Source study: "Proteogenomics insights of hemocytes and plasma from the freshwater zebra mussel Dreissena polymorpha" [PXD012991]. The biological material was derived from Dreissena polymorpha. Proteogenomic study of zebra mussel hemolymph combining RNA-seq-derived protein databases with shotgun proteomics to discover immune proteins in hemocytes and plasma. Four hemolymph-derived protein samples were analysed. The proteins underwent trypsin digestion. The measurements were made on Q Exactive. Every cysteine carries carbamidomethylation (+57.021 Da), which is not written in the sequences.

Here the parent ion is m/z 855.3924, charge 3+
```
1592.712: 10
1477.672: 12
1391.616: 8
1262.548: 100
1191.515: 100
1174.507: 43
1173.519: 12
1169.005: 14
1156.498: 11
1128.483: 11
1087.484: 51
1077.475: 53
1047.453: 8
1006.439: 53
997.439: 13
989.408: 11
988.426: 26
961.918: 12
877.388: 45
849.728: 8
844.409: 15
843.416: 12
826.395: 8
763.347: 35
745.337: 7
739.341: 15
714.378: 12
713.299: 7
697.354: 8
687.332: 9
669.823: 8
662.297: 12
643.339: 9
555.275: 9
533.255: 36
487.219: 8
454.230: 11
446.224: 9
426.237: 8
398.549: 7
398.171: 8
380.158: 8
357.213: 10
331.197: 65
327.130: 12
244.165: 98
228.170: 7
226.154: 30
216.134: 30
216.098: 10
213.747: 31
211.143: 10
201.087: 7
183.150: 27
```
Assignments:
244.165: y2
331.197: y3
446.224: y4
533.255: y5
662.297: y6
763.347: y7
877.388: y8
1006.439: y9
1077.475: y10
1191.515: y11
1262.548: y12
1477.672: y14
739.341: y14++
1592.712: y15
1047.453: y20++
1169.005: y22++
228.170: b2
357.213: b3
643.339: b6
714.378: b7
843.416: b8
1087.484: b10
1174.507: b11
687.332: b13++
226.154: y2-H2O
745.337: y7-H2O
988.426: y9-H2O
989.408: y9-NH3
211.143: b2-NH3
454.230: b4-NH3
555.275: b5-NH3
697.354: b7-NH3
826.395: b8-NH3
1156.498: b11-H2O
201.087: int. AE
216.098: int. NT
216.134: int. SK
Putative peptide: KVENTAAEEDSKANAENTESDSPK, 0.99
Chemical formula: C102H166N30O47
Calculated monoisotopic mass: 2563.1522 Da
Error: +1.3 ppm
Matched intensity: 83%
Backbone bonds with an ion: 20 of 23
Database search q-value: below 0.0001
From protein: 5'-AMP-activated protein kinase subunit beta-1 (DPMN_093875, A0A9D4L4X5)
Order not shown by the fragments: K1-V2, T5-A6, P23-K24